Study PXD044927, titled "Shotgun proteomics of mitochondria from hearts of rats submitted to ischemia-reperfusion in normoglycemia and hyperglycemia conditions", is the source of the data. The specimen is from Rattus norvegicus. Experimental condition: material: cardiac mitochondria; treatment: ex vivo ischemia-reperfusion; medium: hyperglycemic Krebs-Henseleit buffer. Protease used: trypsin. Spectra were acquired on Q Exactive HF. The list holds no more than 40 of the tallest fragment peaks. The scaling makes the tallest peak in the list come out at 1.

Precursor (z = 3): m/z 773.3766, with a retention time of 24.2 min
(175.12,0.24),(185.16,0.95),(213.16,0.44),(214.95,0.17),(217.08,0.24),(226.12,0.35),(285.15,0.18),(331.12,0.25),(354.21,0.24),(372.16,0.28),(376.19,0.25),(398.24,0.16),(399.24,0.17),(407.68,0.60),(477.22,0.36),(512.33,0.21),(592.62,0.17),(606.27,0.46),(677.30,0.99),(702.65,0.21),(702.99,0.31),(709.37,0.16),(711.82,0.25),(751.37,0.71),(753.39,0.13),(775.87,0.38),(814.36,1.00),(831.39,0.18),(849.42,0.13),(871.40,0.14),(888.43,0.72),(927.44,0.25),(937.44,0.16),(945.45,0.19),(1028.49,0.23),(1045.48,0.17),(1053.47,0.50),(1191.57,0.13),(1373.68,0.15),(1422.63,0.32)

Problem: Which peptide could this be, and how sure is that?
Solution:
  IVSENPQKGSSYTIHAEGNMR 99%

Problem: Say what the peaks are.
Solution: 175.12 (y1), 185.16 (a2), 213.16 (b2), 217.08 (SE internal), 226.12 (PQ internal), 331.12 (SEN internal), 354.21 (PQK internal), 407.68 (y7++), 477.22 (y4), 606.27 (y5), 677.30 (y6), 711.82 (y13++), 775.87 (y14++), 814.36 (y7), 831.39 (y15-NH3++), 888.43 (y16++), 927.44 (y8), 945.45 (y17++), 1028.49 (y9), 1053.47 (y19++), 1191.57 (y10), 1373.68 (b13-H2O), 1422.63 (y13)

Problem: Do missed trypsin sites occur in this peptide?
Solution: Total missed: 1 (after K8).

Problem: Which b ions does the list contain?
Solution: b2.

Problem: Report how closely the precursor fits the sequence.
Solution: A theoretical m/z of 773.3780 puts the error at -1.8 ppm.